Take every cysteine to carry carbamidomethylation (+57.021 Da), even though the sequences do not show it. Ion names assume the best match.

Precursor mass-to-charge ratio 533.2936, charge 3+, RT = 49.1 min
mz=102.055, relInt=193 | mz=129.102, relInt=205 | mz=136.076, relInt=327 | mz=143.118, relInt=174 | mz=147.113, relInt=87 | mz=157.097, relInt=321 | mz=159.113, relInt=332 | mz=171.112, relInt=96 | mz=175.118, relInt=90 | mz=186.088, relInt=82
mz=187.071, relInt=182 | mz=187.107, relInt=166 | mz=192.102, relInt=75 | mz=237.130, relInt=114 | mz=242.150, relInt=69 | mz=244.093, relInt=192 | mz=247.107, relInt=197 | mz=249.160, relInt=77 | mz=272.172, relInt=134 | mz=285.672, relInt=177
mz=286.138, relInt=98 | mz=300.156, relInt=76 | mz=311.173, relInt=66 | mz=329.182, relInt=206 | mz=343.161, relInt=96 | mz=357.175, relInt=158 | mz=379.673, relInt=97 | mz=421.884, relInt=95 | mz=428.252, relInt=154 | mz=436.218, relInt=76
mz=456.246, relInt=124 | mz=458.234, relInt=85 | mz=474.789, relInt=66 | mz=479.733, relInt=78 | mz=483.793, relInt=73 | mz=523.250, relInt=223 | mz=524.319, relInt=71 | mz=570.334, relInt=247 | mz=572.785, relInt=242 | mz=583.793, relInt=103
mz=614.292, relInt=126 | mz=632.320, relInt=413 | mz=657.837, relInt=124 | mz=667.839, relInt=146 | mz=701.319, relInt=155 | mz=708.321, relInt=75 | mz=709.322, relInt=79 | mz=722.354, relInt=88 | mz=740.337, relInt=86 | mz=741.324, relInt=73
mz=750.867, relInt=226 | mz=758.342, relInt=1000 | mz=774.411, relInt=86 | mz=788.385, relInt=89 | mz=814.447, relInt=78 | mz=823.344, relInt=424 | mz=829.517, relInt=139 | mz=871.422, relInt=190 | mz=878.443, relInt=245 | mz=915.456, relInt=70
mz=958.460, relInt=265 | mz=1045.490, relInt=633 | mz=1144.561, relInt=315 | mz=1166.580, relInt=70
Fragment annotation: 175.118 [y1] | 570.334 [y5] | 285.672 [y5++] | 915.456 [b8] | 458.234 [b8++] | 102.055 [Imm-E]
Interpretation: KGDRTDIELPAVQR
Reliability: 60%
Neutral mass: 1596.859 Da
Probable co-eluting peptide: VGEGIVSSIGSSENHK [z=3] - 147.113 [y1] | 157.097 [b2] | 286.138 [b3] | 343.161 [b4] | 456.246 [b5] | 614.292 [y5] | 701.319 [y6] | 758.342 [y7] | 871.422 [y8] | 958.460 [y9] | 1045.490 [y10] | 1144.561 [y11]

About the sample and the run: Cleaved with trypsin. Tandem mass spectra were obtained on Orbitrap Exploris 480 by means of HCD fragmentation.